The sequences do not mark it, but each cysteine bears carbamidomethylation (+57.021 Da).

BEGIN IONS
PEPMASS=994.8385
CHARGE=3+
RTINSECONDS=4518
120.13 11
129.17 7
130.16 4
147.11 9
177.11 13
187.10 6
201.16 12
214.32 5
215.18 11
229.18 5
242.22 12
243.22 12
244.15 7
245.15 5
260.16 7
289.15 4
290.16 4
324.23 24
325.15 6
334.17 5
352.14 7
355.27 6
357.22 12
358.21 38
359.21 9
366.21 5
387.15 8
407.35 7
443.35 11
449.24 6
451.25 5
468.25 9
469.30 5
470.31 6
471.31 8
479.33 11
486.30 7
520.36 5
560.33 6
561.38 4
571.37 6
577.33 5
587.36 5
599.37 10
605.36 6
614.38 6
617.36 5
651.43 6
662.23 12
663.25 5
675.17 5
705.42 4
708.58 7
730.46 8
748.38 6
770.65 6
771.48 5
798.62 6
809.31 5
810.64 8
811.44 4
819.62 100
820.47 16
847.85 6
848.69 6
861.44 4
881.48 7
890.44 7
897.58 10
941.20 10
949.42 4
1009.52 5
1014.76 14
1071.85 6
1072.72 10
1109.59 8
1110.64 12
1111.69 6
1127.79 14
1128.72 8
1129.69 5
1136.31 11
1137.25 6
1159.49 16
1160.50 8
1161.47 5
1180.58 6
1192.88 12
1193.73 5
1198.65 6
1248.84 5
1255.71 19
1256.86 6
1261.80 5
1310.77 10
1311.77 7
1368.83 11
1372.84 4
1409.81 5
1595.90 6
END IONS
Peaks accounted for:
  147.11 y1 +K
  260.16 y2 +L
  407.35 y3 +F
  520.36 y4 +L
  651.43 y5 +M
  881.48 y7 +DD
  1009.52 y8 +K
  1110.64 y9 +T
  1310.77 y11 +SI
  1409.81 y12 +V
  705.42 y12^2
  1595.90 y14 +GE
  798.62 y14^2
  941.20 y17^2 +GEV
  1014.76 y18^2 +F
  1136.31 y20^2 +QD
  1192.88 y21^2 +I
  243.22 b2 +LE
  358.21 b3 +D
  471.31 b4 +I
  599.37 b5 +Q
  1159.49 b10
  129.17 y1-H2O
  242.22 y2-H2O
  215.18 a2
  443.35 a4
  120.13 imm F
  359.21 b3+i
  1111.69 y9+i
  1160.50 b10+i
  1311.77 y11+i
Top hit: LEDIQIQDFGEVGEVSITKDDMLFLK
ID confidence: 0.99
PTMs: none
Calculated mass: 2981.4944 Da
Precursor error: -0.2 ppm
Cleavages seen: 19 of 25
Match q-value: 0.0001
Species: Exaiptasia diaphana
Neutral mass: 2981.494 Da

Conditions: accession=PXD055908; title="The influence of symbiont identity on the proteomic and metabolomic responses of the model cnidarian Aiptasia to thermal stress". This one is from Exaiptasia diaphana. Recorded for this sample: material: host tissue fraction (symbionts removed). Digestion protease: trypsin. Mass spectrometer Orbitrap Fusion Lumos, fragmentation HCD. Fragment tolerance: 0.5 m/z.